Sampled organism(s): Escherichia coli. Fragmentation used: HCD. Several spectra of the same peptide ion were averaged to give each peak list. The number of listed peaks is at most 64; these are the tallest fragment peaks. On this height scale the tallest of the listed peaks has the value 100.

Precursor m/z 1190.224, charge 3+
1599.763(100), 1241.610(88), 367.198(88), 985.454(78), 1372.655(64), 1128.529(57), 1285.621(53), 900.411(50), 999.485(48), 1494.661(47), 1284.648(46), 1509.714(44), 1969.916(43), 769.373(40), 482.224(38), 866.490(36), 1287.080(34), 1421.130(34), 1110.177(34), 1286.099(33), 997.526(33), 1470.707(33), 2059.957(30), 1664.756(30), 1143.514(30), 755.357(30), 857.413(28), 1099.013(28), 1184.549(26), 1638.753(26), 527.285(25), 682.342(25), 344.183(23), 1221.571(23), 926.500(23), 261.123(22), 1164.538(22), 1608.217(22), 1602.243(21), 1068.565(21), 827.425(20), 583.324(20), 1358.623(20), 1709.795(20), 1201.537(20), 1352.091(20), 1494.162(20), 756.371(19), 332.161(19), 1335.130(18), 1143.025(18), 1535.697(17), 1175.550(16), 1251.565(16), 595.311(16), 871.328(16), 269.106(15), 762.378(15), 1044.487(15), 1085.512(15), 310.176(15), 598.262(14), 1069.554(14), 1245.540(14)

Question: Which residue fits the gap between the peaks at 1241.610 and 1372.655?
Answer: For a gap of 131.045, the match is methionine (M), with residue mass 131.040.

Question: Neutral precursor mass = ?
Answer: Result 3567.650 Da; calc: (m/z − 1.00728) × 3.

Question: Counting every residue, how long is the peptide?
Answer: The peptide is 31 residues long.

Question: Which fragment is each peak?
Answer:
310.18	y2 +YK
367.20	y3 +G
482.22	y4 +D
595.31	y5 +I
682.34	y6 +S
769.37	y7 +S
900.41	y8 +M
999.49	y9 +V
1128.53	y10 +E
1241.61	y11 +L
1372.66	y12 +M
1509.71	y13 +H
755.36	y13++
1638.75	y14 +E
1709.80	y15 +A
1969.92	y17 +PY
985.45	y17++
1143.03	y19++ +WE
1352.09	y23++
1494.16	y25++ +FH
866.49	b8
997.53	b9 +M
1068.57	b10 +A
1284.65	b12 +TD
1470.71	b13 +W
1599.76	b14 +E
2059.96	b18
1099.01	b19++ +H
1164.54	b20++ +M
1335.13	b23++ +LEV
1535.70	b27-NH3++
1184.55	precursor-NH3+++
261.12	internal PY
269.11	internal HM
332.16	internal PYA
598.26	internal PYAEH
1069.55	b10 iso1
1143.51	y19++ iso1
1494.66	y25++ iso1

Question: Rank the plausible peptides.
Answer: LQLGGIFHMATDWEPYAEHMLEVMSSIDGYK (0.99)

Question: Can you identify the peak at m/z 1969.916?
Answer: m/z 1969.916 is y17: the last 17 residues (PYAEHMLEVMSSIDGYK), charge 1+.